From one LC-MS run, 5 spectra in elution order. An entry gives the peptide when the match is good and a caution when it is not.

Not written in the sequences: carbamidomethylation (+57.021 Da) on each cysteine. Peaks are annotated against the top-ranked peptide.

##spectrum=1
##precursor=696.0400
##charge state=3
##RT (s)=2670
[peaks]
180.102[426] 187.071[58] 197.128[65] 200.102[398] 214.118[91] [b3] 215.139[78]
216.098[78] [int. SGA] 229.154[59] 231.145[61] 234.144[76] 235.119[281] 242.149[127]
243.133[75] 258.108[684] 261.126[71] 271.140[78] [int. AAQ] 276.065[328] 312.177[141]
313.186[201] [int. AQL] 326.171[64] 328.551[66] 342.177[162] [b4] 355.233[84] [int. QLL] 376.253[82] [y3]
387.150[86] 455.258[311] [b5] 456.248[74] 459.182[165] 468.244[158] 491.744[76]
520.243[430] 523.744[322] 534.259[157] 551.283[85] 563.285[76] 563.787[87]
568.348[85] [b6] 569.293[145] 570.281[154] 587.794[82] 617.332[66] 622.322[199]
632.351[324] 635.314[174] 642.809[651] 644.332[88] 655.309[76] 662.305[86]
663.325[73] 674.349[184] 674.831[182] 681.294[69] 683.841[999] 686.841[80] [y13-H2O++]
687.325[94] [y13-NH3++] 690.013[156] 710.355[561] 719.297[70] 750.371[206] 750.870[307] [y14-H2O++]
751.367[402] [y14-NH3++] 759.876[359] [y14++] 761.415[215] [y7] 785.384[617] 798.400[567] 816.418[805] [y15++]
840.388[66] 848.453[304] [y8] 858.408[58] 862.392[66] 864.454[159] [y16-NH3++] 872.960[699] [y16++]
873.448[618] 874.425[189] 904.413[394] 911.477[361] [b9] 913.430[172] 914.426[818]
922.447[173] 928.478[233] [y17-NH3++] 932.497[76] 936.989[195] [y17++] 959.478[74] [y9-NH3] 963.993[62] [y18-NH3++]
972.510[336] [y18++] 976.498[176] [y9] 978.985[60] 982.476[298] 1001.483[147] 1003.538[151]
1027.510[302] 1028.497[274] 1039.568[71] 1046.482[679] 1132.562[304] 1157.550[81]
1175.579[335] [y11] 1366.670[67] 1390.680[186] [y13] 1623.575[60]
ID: AAAQLLQSQAQQSGAQ(deam)QTKK
P(correct): 50%
Next best: AAAQLLQSQAQQSGAQQ(deam)TKK 50%
Taxon: Homo sapiens
Neutral mass: 2085.098 Da
Likely interfering peptide: ADAEAECNILRK/2 at m/z 695.34, with b2 187.071, b3 258.108, b4 387.150, y7 932.497, y8 1003.538

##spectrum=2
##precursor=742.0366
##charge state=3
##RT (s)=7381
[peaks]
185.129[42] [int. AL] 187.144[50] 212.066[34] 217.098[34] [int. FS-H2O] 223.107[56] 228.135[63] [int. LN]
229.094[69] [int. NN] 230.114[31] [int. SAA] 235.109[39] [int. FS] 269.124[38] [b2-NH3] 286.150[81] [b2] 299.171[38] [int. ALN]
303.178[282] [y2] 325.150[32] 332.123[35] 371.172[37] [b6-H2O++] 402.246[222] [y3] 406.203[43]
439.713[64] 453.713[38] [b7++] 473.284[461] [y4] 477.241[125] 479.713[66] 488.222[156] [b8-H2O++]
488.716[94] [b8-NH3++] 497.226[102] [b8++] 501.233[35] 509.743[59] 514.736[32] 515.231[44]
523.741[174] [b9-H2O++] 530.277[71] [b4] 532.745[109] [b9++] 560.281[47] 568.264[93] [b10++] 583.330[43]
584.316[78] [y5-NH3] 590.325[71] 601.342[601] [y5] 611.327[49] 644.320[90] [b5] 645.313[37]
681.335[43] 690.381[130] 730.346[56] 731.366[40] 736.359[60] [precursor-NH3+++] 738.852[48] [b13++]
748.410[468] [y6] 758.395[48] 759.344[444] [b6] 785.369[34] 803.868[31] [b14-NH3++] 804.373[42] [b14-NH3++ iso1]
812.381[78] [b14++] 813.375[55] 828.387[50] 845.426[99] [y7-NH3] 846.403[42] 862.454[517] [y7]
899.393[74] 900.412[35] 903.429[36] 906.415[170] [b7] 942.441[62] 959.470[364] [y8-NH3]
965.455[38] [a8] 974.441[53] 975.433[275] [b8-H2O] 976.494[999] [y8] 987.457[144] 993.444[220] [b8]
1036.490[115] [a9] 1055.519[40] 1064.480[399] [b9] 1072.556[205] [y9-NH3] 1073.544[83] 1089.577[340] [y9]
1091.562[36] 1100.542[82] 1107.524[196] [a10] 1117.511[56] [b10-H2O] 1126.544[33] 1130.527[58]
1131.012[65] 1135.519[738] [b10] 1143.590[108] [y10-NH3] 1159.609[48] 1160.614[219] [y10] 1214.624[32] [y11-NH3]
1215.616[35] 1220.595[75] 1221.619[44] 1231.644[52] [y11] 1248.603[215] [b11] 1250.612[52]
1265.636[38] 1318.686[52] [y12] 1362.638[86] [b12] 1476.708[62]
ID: ERLMNDFSAALNNFQAVQR
P(correct): 99%
Modifications: none
Elemental formula: C95H150N30O30S
Taxon: Homo sapiens
Neutral mass: 2223.088 Da
Residues the ladder does not order: E1-R2, L3-M4, Q18-R19

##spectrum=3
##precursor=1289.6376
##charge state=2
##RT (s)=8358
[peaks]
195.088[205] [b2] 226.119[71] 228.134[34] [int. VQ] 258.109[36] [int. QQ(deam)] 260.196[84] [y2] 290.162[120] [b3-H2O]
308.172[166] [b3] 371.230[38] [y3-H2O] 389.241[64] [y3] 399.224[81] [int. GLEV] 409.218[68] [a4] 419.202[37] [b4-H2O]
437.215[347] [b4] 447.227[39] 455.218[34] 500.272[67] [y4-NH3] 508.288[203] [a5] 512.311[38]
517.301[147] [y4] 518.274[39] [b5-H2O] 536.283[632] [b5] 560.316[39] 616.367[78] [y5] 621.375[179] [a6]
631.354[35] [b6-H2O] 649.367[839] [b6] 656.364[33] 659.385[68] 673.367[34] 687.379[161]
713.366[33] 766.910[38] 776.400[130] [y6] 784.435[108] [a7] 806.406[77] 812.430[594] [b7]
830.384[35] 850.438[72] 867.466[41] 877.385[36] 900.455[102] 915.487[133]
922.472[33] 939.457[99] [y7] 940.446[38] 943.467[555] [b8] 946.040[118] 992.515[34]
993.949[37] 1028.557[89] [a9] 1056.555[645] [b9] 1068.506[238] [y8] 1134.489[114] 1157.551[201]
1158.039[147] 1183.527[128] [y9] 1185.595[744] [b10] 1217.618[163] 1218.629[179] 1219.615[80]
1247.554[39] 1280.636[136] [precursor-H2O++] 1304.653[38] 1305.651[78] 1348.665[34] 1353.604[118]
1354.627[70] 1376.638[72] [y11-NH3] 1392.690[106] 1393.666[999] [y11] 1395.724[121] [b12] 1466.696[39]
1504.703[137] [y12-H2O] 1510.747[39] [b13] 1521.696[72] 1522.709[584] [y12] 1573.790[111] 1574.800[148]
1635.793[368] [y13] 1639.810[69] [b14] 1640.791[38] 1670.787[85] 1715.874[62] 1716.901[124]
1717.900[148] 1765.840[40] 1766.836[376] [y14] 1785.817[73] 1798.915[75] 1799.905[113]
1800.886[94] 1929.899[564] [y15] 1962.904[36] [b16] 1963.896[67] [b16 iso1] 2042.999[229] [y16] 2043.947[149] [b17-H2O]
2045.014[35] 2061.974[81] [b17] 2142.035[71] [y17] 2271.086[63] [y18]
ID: HGLEVIYMIEPIDEYCVQQ(deam)LK
P(correct): 98%
Modifications: deamidation on Q19
Elemental formula: C116H180N26O36S2
Taxon: Homo sapiens
Neutral mass: 2577.261 Da
Residues the ladder does not order: H1-G2, P11-I12, L20-K21

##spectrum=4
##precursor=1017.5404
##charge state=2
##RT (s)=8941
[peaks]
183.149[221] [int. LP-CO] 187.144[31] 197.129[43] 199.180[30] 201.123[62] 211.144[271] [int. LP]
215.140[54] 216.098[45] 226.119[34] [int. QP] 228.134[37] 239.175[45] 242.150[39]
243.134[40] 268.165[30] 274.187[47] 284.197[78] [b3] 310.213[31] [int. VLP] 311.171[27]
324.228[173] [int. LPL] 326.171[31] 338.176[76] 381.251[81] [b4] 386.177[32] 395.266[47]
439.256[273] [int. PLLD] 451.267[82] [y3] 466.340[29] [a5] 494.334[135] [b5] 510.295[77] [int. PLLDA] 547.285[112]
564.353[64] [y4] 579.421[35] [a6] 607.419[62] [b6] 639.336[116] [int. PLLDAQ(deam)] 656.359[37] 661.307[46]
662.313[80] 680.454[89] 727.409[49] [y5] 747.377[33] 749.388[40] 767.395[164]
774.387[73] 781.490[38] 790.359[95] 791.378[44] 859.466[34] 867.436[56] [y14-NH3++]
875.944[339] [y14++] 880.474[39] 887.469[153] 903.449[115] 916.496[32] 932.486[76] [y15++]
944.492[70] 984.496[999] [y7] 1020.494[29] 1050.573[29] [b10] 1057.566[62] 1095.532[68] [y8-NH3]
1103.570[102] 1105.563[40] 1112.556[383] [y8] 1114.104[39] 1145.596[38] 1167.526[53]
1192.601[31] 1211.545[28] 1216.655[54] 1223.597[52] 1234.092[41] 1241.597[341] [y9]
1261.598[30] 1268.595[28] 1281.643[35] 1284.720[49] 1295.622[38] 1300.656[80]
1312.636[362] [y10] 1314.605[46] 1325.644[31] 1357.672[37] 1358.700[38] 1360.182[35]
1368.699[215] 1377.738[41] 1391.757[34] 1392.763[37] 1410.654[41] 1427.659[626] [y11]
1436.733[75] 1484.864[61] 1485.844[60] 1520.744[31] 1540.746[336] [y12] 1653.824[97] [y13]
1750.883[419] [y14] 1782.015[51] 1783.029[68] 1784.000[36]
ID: AVLPLLDAQ(deam)QPCYLLYR
P(correct): 99%
Modifications: deamidation on Q9
Elemental formula: C94H148N22O26S
Taxon: Homo sapiens
Neutral mass: 2033.066 Da
Residues the ladder does not order: A1-V2, P11-C12, L15-R17

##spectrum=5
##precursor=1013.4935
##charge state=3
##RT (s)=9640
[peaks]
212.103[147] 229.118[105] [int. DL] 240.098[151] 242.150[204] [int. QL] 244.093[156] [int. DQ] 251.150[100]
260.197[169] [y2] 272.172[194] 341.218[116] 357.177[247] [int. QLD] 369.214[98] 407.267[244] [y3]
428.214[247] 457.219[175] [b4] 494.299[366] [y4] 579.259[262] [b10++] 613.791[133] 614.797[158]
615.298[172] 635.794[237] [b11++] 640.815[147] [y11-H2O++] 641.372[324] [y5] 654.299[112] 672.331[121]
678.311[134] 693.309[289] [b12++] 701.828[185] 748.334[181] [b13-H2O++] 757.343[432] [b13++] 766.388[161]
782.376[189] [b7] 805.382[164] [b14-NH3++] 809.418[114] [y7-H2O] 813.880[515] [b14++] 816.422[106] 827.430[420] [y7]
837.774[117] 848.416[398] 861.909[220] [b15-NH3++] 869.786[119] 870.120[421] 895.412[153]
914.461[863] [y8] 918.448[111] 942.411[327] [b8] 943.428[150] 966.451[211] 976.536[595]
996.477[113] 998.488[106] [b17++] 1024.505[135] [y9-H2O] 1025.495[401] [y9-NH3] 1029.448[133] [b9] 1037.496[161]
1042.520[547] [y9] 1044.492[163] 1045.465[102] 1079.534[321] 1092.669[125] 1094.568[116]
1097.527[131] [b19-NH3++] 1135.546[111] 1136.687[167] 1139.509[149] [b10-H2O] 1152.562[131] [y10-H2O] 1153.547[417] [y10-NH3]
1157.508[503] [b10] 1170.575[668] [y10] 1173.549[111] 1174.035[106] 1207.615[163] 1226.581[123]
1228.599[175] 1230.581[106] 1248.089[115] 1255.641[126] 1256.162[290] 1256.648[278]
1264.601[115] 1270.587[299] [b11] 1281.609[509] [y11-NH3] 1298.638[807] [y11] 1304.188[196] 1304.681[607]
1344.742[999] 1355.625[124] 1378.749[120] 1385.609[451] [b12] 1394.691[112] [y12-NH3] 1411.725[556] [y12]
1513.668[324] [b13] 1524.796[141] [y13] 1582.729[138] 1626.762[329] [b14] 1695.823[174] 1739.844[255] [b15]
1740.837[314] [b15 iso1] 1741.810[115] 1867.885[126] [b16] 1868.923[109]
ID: TAFHPDLCSQLDQLLQQQSGEFSFLK as its M+1 isotope
P(correct): 90%
Modifications: only the fixed ones
Elemental formula: C135H205N35O43S
Taxon: Homo sapiens
Neutral mass: 3037.459 Da (M+1 peak)
Residues the ladder does not order: T1-H4, P5-L7, G20-E21, L25-K26

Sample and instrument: Biological source: Homo sapiens. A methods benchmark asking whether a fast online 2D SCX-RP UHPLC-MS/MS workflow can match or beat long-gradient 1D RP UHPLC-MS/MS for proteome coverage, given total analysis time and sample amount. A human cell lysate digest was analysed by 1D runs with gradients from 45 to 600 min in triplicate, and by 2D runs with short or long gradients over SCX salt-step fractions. Experimental condition: run type: fraction series; material: cell lysate tryptic digest; method: 2D SCX-RP UHPLC-MS/MS, long gradients; fraction: SCX 50 mM salt step. The protease here was trypsin. The spectra were recorded with HCD fragmentation.